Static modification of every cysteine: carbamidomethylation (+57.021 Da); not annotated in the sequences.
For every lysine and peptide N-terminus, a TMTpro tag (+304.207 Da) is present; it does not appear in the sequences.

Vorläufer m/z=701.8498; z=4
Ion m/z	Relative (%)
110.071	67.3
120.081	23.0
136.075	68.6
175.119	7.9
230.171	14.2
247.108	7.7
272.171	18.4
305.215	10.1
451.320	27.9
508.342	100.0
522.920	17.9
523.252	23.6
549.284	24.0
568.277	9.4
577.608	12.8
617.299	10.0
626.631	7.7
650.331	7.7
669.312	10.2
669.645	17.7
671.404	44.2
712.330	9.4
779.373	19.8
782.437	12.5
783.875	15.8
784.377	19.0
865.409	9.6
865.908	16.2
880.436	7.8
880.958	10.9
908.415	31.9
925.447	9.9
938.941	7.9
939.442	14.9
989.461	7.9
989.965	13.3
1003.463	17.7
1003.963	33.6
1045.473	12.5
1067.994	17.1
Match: EDTEEHHLRDYFEQYGK
Assignment confidence: confident, 99%
Error: +0.1 ppm
Intensity explained: 80%
Cleavages seen: 12 of 16
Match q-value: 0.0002
Assignments: 110.071 (immonium H), 120.081 (immonium F), 136.075 (immonium Y), 305.215 (cleaved tag), 451.320 (y1), 508.342 (y2), 522.920 (b10+++), 523.252 (b10+++ isotope), 549.284 (b2), 650.331 (b3), 669.312 (b13+++), 669.645 (b13+++ isotope), 671.404 (y3), 779.373 (b4), 782.437 (y4-NH3), 783.875 (b10++), 784.377 (b10++ isotope), 865.409 (b11++), 865.908 (b11++ isotope), 908.415 (b5), 938.941 (b12++), 939.442 (b12++ isotope), 1003.463 (b13++), 1003.963 (b13++ isotope), 1045.473 (b6)

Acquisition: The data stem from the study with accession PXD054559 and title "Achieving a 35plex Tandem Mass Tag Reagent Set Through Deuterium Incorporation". Organism: Homo sapiens. Sample conditions: material: cells. The peptides come from proteins digested with trypsin. The fragmentation method was HCD.